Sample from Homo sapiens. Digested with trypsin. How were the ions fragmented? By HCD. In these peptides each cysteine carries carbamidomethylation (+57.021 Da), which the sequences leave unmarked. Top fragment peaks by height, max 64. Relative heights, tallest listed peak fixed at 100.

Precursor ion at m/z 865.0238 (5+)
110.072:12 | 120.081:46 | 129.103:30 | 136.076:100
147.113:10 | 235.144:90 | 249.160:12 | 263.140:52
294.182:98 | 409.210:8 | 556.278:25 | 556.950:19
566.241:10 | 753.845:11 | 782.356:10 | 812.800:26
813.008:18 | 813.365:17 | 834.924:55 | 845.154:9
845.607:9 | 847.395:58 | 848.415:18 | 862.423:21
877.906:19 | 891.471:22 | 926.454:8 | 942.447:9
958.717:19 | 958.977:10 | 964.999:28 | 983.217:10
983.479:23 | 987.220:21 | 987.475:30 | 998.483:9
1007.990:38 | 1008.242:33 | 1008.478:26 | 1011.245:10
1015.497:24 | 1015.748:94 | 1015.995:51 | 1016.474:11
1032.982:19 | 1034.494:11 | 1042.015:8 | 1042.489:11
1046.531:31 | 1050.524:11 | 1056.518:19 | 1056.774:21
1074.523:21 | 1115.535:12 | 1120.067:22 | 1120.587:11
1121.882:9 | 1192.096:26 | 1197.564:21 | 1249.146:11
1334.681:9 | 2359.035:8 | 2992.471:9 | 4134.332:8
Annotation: immonium H at 110.072, immonium F at 120.081, y1-18 at 129.103, immonium Y at 136.076, y1 at 147.113, a2 at 235.144, b2 at 263.140, y2 at 294.182, y3 at 409.210, y4 at 556.278, y13(3+) at 556.950, b12(2+) at 753.845, y13(2+) at 834.924, y6 at 847.395, b14(2+) at 877.906, y14(2+) at 891.471, y15(2+) at 964.999, b17(2+) at 998.483, b8-17 at 1008.478, b18-18(2+) at 1032.982, y16(2+) at 1046.531, y8-18 at 1056.518, y8 at 1074.523, b19(2+) at 1115.535, y17(2+) at 1120.067, y19(2+) at 1192.096, y22(2+) at 1334.681
Top candidate: VYLDENYKSQEHFTALGSFYFLHESLKNIYQFDFK (almost certain)
Modified residues: none; Precursor error: -0.4 ppm; Intensity explained: 56%; Cleavages seen: 17 of 34; Order not shown by the fragments: V1-Y2, L3-H12, A15-L16, H23-K27, N28-I29, Y30-Q31